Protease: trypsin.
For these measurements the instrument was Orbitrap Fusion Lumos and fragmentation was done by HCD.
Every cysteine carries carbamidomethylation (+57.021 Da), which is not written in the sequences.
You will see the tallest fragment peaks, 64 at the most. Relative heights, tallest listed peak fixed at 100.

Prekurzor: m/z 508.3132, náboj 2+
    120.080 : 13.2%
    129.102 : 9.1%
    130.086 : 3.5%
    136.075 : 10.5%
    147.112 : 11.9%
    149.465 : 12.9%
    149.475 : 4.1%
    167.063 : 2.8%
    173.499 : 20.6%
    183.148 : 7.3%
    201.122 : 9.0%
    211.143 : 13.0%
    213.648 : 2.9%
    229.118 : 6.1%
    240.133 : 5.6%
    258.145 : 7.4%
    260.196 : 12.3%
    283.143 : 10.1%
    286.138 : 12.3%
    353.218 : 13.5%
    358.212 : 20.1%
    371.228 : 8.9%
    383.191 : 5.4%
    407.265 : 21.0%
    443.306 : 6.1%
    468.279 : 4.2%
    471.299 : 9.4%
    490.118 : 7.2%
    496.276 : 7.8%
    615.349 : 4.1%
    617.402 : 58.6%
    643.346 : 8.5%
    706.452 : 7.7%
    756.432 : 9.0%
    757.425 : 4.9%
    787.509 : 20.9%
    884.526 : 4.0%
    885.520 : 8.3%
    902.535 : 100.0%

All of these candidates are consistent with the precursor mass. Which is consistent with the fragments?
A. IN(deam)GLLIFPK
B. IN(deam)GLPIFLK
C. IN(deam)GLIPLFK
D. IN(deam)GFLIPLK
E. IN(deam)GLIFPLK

B, peptide IN(deam)GLPIFLK. Matched b and y fragment ions: 6 for A, 10 for B, 7 for C, 7 for D and 8 for E.

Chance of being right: 99%
What each peak is: 120.08 is Imm-F; 129.10 is y1-H2O; 130.09 is y1-NH3; 147.11 is y1; 183.15 is internal LP-CO; 201.12 is a2; 211.14 is internal LP; 229.12 is b2; 258.15 is a3; 260.20 is y2; 286.14 is b3; 358.21 is internal PIF; 383.19 is internal N(deam)GLP; 407.27 is y3; 468.28 is a5; 471.30 is internal LPIF; 496.28 is b5; 617.40 is y5; 756.43 is b7; 787.51 is y7; 885.52 is y8-NH3; 902.54 is y8